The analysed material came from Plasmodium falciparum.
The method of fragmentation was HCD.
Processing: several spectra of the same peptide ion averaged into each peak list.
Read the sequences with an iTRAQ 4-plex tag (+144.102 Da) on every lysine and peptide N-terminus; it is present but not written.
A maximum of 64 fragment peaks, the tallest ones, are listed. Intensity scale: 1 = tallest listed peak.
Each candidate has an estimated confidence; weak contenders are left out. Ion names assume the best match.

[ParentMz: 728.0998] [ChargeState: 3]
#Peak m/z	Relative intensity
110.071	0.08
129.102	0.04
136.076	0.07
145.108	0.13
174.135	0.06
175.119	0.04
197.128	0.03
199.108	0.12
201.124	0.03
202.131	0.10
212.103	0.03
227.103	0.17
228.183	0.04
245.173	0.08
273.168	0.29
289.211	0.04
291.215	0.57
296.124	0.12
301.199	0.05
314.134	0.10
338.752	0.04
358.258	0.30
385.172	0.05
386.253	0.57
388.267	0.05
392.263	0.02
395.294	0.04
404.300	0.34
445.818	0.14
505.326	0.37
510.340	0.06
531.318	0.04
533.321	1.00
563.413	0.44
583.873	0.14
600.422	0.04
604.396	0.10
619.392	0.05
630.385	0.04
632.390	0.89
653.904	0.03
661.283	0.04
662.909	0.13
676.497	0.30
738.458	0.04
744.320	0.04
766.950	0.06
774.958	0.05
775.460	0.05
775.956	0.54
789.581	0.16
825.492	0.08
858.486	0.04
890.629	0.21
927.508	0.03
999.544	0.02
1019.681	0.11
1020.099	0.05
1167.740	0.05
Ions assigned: 533.32 is b4; 632.39 is b5; 291.22 is y1; 386.25 is b3; 775.96 is y11 2+; 563.41 is y2; 505.33 is a4; 358.26 is a3; 676.50 is y3; 273.17 is b2; 890.63 is y5; 227.10 is internal PE; 789.58 is y4; 583.87 is y7 2+; 445.82 is y5 2+; 662.91 is y9 2+; 145.11 is intact tag; 296.12 is internal PES-H2O; 199.11 is internal PE-CO; 1019.68 is y6; 202.13 is b1; 314.13 is internal PES; 604.40 is a5; 245.17 is a2; 825.49 is y12 2+; 174.14 is a1; 766.95 is y11-H2O 2+; 510.34 is y6 2+; 385.17 is internal PESA; 619.39 is y8 2+; 338.75 is y3 2+; 661.28 is internal PESAFE; 395.29 is y4 2+; 600.42 is internal TLIK; 858.49 is b7; 927.51 is b8-H2O; 653.90 is y9-H2O 2+; 197.13 is internal VP
Match: GALFVPESAFETLIKK
Est. probability: 99%
Modifications: only the fixed ones; Cleavages seen: 14 of 15; Order taken from the database: P6-E7